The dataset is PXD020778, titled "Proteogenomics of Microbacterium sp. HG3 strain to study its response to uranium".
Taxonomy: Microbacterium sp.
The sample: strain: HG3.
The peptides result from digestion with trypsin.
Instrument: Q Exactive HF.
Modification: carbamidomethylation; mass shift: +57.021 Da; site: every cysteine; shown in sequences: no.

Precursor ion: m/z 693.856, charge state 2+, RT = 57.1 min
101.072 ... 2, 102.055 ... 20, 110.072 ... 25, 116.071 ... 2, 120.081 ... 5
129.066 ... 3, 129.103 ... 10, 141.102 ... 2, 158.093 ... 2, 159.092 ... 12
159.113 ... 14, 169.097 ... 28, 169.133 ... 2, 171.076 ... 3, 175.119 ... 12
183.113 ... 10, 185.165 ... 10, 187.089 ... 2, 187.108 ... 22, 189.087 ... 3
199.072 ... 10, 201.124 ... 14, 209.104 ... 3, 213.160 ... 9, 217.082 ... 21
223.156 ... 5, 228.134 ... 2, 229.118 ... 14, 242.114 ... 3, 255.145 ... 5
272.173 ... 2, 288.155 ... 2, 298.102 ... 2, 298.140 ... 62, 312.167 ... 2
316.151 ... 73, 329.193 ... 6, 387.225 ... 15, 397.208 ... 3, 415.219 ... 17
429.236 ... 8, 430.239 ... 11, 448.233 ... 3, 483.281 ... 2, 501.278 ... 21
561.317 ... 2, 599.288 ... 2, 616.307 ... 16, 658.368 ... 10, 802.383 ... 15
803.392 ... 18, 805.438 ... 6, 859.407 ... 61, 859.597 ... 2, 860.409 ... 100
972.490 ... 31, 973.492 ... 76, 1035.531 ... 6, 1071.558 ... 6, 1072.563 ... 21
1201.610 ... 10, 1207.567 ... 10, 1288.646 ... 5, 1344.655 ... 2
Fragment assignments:
| m/z | ion |
|---|---|
| 175.119 | y1+ |
| 272.173 | y2+ |
| 329.193 | y3+ |
| 430.239 | y4+ |
| 501.278 | y5+ |
| 616.307 | y6+ |
| 802.383 | y7+ |
| 859.407 | y8+ |
| 972.490 | y9+ |
| 1071.558 | y10+ |
| 187.108 | b2+ |
| 316.151 | b3+ |
| 415.219 | b4+ |
| 158.093 | y1-NH3+ |
| 255.145 | y2-NH3+ |
| 312.167 | y3-NH3+ |
| 169.097 | b2-H2O+ |
| 298.140 | b3-H2O+ |
| 397.208 | b4-H2O+ |
| 159.113 | a2+ |
| 288.155 | a3+ |
| 387.225 | a4+ |
| 185.165 | int(VI-CO) |
| 189.087 | int(SE-CO) |
| 199.072 | int(SE-H2O) |
| 201.124 | int(EV-CO) |
| 213.160 | int(VI) |
| 217.082 | int(SE) |
| 229.118 | int(EV) |
| 429.236 | int(SEVI) |
| 102.055 | imm. E |
| 159.092 | imm. W |
What it could be: {"VSEVIGWDATGPR": "firm"}
Elemental formula: C61H95N17O20 | Theoretical neutral mass: 1385.6939 Da | Bond coverage: 11 of 12 | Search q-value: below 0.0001 | Residues the ladder does not order: V1-S2